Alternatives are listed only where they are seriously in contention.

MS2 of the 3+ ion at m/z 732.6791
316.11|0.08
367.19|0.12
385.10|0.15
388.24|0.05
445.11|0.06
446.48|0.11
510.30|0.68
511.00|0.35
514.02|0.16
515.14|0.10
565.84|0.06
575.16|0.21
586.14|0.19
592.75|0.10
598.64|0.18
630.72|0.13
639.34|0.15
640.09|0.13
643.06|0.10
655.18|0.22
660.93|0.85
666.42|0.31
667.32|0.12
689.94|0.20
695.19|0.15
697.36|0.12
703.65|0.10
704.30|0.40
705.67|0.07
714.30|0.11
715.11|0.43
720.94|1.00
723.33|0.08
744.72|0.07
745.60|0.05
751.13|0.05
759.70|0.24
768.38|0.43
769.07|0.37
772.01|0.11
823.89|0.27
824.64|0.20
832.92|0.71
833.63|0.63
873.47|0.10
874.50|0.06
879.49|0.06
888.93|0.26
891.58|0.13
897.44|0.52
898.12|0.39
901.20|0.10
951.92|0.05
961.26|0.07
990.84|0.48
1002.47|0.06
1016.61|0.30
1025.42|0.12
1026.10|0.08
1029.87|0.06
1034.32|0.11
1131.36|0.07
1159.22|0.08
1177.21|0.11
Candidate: ESWEEEEEEKPKPPPVEK 99%
Elemental formula: C97H146N22O36; Theoretical neutral mass: 2195.0270 Da; Precursor mass error: -5.2 ppm; Explained intensity: 45%; Bonds covered: 12 of 17; Observed mass: 2195.015 Da; Residues whose order the peaks leave open: P11-K12, P13-V16, E17-K18
Ions assigned: 666.42 y6 | 891.58 y8 | 446.48 y8^2+ | 510.30 y9^2+ | 575.16 y10^2+ | 639.34 y11^2+ | 704.30 y12^2+ | 768.38 y13^2+ | 832.92 y14^2+ | 897.44 y15^2+ | 990.84 y16^2+ | 660.93 y16^3+ | 1034.32 y17^2+ | 689.94 y17^3+ | 961.26 b16^2+ | 873.47 y8-H2O | 565.84 y10-H2O^2+ | 385.10 b3-H2O | 951.92 b16-H2O^2+ | 1016.61 b17-H2O^2+ | 667.32 y6 13C

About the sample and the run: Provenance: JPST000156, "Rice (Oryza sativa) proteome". The specimen is from Oryza sativa. Experimental condition: material: undifferentiated cultured cells; extract: tryptic digest; fraction: IEF fraction 1. Proteins were proteolysed with trypsin. Acquisition instrument: LTQ Orbitrap. Fragment masses are of low resolution, good to about 0.5 m/z.